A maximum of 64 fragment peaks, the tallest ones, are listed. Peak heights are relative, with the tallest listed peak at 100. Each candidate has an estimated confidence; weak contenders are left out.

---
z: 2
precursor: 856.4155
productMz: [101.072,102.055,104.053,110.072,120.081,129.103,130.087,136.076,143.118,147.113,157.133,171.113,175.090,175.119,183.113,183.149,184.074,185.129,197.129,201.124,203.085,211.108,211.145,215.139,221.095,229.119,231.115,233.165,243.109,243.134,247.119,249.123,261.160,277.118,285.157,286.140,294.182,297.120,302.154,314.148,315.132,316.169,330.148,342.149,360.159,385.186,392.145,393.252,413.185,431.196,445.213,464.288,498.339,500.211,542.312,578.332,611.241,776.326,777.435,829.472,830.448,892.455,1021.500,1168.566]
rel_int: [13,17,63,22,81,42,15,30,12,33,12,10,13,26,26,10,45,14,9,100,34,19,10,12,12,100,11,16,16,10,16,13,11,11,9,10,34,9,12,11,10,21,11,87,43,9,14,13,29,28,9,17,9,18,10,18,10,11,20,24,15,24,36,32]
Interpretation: EVMALFEDAQNAVFK
Certainty: 90%
Runners-up: none in contention
Modifications: none | Precursor error: -7.2 ppm | Share of listed intensity explained: 75% | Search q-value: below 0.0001 | From protein: Developmental regulator flbA (NCU08319, V5IQ27) | Position in protein: 704-718 | Organism: Neurospora crassa
Interpreted peaks: 101.072 -> imm Q | 102.055 -> a1 | 104.053 -> imm M | 120.081 -> imm F | 129.103 -> y1-H2O | 130.087 -> y1-NH3 | 143.118 -> AV-CO internal | 147.113 -> y1 | 157.133 -> AL-CO internal | 171.113 -> AV internal | 175.090 -> MA-CO internal | 185.129 -> AL internal | 201.124 -> a2 | 203.085 -> MA internal | 211.108 -> b2-H2O | 229.119 -> b2 | 231.115 -> VM internal | 233.165 -> LF-CO internal | 243.109 -> QN internal | 249.123 -> FE-CO internal | 261.160 -> LF internal | 277.118 -> FE internal | 285.157 -> NAV internal | 294.182 -> y2 | 302.154 -> VMA internal | 314.148 -> AQN internal | 315.132 -> DAQ internal | 316.169 -> MAL internal | 342.149 -> b3-H2O | 360.159 -> b3 | 385.186 -> AQNA internal | 392.145 -> FED internal | 393.252 -> y3 | 413.185 -> b4-H2O | 431.196 -> b4 | 464.288 -> y4 | 578.332 -> y5 | 777.435 -> y7 | 892.455 -> y8 | 1021.500 -> y9 | 1168.566 -> y10

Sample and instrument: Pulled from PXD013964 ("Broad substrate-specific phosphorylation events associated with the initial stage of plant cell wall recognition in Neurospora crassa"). The sample comes from Neurospora crassa. Experimental condition: strain: FGSC 2489; genotype: wild type; medium: Vogel's salts, pre-grown on 2% sucrose; treatment: D-galacturonic acid + L-rhamnose; dose: 1 mM each; time: 2 minute. Digestion enzyme: trypsin. The instrument in this experiment was Q Exactive.